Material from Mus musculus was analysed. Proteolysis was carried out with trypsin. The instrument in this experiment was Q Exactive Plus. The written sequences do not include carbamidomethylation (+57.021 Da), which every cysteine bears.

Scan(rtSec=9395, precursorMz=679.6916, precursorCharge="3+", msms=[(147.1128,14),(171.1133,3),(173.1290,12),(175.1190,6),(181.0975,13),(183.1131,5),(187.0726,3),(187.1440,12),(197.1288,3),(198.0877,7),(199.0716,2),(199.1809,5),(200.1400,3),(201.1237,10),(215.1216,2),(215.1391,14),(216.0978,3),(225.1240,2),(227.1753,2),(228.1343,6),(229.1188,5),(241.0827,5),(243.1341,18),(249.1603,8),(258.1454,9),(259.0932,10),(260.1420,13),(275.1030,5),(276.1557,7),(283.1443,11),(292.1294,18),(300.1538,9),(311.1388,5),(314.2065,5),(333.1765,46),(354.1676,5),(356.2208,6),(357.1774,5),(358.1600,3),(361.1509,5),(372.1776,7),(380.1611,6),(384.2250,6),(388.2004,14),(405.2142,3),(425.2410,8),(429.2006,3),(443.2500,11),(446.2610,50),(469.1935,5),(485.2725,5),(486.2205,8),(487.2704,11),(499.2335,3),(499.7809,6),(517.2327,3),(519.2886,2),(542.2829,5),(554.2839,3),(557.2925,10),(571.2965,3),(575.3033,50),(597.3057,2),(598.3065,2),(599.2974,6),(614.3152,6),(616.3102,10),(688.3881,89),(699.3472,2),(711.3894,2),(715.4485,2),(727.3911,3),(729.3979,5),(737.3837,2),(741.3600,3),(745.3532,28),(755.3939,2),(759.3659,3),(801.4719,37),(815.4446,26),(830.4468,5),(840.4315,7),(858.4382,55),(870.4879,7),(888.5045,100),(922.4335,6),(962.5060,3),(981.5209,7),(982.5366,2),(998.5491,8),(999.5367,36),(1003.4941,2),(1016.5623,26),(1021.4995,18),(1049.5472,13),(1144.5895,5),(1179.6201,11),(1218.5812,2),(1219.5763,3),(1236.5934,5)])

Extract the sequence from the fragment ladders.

From precursor m/z 679.6916 and charge 3+, the neutral mass comes to 2036.053 Da.

y series, read from the C-terminus, beginning at water plus a proton (19.018):
y1 147.1128: +128.0950 = K
y2 276.1557: +129.0429 = E
y3 333.1765: +57.0208 = G
y4 446.2610: +113.0845 = L/I
y5 575.3033: +129.0423 = E
y6 688.3881: +113.0848 = L/I
y7 801.4719: +113.0838 = L/I
y8 888.5045: +87.0326 = S
y9 1016.5623: +128.0578 = Q
y10 1179.6201: +163.0578 = Y
From the final y ion to the whole peptide (MH+): 857.44 = an unresolved gap

b ladder, read from the N-terminal end, beginning with a proton (1.007):
b2 260.1420: +259.1347 = possibly K + M
b3 388.2004: +128.0584 = Q
b4 487.2704: +99.0700 = V
b5 616.3102: +129.0398 = E
b6 745.3532: +129.0430 = E
b7 858.4382: +113.0850 = L/I
b8 1021.4995: +163.0613 = Y
b10 1236.5934: +215.0939 = possibly N + T, or Q + S

That gives (259.1347 Da)QVEELYQSLLELGEK; these steps do not settle the rest. L is written for L/I.

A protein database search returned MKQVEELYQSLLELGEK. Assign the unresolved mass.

259.1347: MK, 259.135 by calculation
Calculated mass 2036.050 Da; observed 2036.053 Da.

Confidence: 99%
Explained peaks:
- 888.5045: y8
- 688.3881: y6
- 858.4382: b7
- 575.3033: y5
- 446.2610: y4
- 333.1765: y3
- 801.4719: y7
- 999.5367: y9-NH3
- 745.3532: b6
- 1016.5623: y9
- 292.1294: int. YQ
- 243.1341: int. EL
- 1021.4995: b8
- 147.1128: y1
- 388.2004: b3
- 215.1391: int. EL-CO
- 260.1420: b2
- 173.1290: int. SL-CO
- 487.2704: b4
- 443.2500: int. SLLE
- 1179.6201: y10
- 259.0932: int. EE
- 616.3102: b5
- 557.2925: y5-H2O
- 201.1237: int. SL
- 258.1454: y2-H2O
- 300.1538: int. ELG
- 998.5491: y9-H2O
- 486.2205: int. QVEE
- 276.1557: y2
- 870.4879: y8-H2O
- 372.1776: int. EEL
- 198.0877: int. QS-H2O
- 840.4315: b7-H2O
- 356.2208: int. LLE
- 228.1343: int. QV
- 499.7809: y9-H2O++
- 199.1809: int. LL-CO
- 229.1188: int. VE
- 1236.5934: b10
- 354.1676: int. EEL-H2O
- 241.0827: int. EE-H2O
- 830.4468: a7
- 183.1131: int. SL-H2O
- 485.2725: int. KQVE
- 357.1774: int. QVE
- 314.2065: int. SLL
- 200.1400: int. QV-CO
- 187.0726: int. GE
- 216.0978: int. QS
- 358.1600: int. VEE
- 1219.5763: b10-NH3
- 405.2142: int. LYQ
- 171.1133: int. LG
- 429.2006: int. ELGE
- 1003.4941: b8-H2O
- 225.1240: int. EL-H2O
- 215.1216: y4-NH3++
- 598.3065: b5-H2O
- 1218.5812: b10-H2O
- 227.1753: int. LL